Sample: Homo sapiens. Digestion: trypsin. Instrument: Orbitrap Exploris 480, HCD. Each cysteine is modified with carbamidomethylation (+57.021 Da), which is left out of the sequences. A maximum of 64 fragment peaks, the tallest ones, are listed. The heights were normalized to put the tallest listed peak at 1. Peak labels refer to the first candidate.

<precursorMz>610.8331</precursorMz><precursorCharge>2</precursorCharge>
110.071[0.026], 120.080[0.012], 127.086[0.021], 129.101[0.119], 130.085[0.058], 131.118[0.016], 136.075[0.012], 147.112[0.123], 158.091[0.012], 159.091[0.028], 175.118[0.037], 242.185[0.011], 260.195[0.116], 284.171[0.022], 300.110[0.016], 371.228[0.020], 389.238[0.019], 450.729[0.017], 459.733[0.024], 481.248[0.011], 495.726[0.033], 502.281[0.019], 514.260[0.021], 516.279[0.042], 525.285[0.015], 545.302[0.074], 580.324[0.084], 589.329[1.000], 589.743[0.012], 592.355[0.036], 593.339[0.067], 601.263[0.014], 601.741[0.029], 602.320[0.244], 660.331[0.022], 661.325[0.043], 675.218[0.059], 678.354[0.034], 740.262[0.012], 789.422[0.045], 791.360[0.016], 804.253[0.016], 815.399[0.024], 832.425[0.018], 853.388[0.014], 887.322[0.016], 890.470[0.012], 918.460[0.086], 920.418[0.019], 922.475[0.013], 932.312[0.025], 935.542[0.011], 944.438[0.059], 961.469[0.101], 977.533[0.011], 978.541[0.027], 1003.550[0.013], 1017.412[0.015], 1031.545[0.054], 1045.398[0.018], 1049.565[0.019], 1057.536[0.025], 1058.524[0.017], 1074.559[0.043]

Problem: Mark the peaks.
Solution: 147.112 = y_1 +K, 260.195 = y_2 +L, 389.238 = y_3 +E, 514.260 = b_4, 661.325 = b_5 +F, 832.425 = b_6 +K(+43.01), 961.469 = b_7 +E, 1074.559 = b_8 +L, 129.101 = y_1-H2O, 130.085 = y_1-NH3, 242.185 = y_2-H2O, 371.228 = y_3-H2O, 815.399 = b_6-NH3, 944.438 = b_7-NH3, 1057.536 = b_8-NH3, 602.320 = precursor-NH3++, 120.080 = Imm-F

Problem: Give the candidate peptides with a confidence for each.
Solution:
* VREEFK(+43.01)ELK (confidence 90%)

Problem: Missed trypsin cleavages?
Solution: 1; cleavage was missed after R2.